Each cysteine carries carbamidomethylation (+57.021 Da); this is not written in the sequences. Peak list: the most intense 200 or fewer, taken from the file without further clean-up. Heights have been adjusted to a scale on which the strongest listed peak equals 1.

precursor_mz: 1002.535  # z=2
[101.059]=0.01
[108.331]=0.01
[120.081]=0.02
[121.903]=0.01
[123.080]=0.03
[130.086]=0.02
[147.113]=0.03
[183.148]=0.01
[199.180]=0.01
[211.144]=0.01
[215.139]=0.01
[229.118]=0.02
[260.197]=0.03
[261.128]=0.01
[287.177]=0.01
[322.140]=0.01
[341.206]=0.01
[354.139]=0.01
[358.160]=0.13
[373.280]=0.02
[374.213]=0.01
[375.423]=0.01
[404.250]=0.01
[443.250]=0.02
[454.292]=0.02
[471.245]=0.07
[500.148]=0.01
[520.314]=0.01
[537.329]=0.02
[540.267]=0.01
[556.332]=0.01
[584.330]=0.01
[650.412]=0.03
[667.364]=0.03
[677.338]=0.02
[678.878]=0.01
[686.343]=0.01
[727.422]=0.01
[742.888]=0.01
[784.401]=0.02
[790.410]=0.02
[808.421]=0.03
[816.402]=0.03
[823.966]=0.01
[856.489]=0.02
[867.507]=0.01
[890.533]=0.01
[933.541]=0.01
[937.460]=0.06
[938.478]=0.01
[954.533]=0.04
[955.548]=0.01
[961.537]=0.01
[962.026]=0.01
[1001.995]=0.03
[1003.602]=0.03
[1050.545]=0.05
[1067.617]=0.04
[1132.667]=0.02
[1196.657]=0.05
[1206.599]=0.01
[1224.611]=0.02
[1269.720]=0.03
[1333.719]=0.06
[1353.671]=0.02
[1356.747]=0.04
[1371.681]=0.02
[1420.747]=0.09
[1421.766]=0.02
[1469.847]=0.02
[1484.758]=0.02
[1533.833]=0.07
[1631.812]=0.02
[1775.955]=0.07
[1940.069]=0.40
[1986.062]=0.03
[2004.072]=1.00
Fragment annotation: 120.081 -> imm F | 130.086 -> y1-NH3 | 147.113 -> y1 | 229.118 -> b2 | 260.197 -> y2 | 322.140 -> int(SSF) | 354.139 -> int(SHE) | 358.160 -> b3 | 373.280 -> y3 | 374.213 -> int(LM[Oxidation]L) | 443.250 -> a4 | 471.245 -> b4 | 520.314 -> y4 | 556.332 -> a5 | 584.330 -> b5 | 667.364 -> y11(2+) | 677.338 -> b12-H2O(2+) | 686.343 -> b12(2+) | 742.888 -> b13(2+) | 790.410 -> b7-H2O | 808.421 -> b7 | 816.402 -> b14(2+) | 823.966 -> y14(2+) | 867.507 -> y7 | 890.533 -> y8-CH4SO | 937.460 -> b8 | 954.533 -> y8 | 1050.545 -> b9 | 1067.617 -> y9 | 1132.667 -> y10-CH4SO | 1196.657 -> y10 | 1206.599 -> b11-H2O | 1224.611 -> b11 | 1269.720 -> y11-CH4SO | 1333.719 -> y11 | 1353.671 -> b12-H2O | 1356.747 -> y12-CH4SO | 1371.681 -> b12 | 1420.747 -> y12 | 1484.758 -> b13 | 1533.833 -> y13 | 1631.812 -> b14 | 1775.955 -> y15 | 2004.072 -> precursor
Top candidate: IDEILSHEISSFLM[Oxidation]LIK, probability 0.99
Elemental formula: C91H150N20O28S
Calculated mass: 2003.0649 Da
Stretches of unproven order: I1-D2

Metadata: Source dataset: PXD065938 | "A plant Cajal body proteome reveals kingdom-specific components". Biological source: Nicotiana benthamiana. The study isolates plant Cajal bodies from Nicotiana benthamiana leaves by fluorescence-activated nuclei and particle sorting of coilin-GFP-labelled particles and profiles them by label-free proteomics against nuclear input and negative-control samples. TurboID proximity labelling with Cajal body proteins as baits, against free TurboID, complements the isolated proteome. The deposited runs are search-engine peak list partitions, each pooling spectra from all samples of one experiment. Sample details: material: leaf nuclear fractions and isolated Cajal bodies; extract: fluorescence-activated sorted nuclei and particles, crosslink reversed; method: label-free, Orbitrap Exploris 480, top20 HCD; pooled peak list. The protease used was trypsin. Fragments with a clear isotope pattern were recalculated as singly charged ions.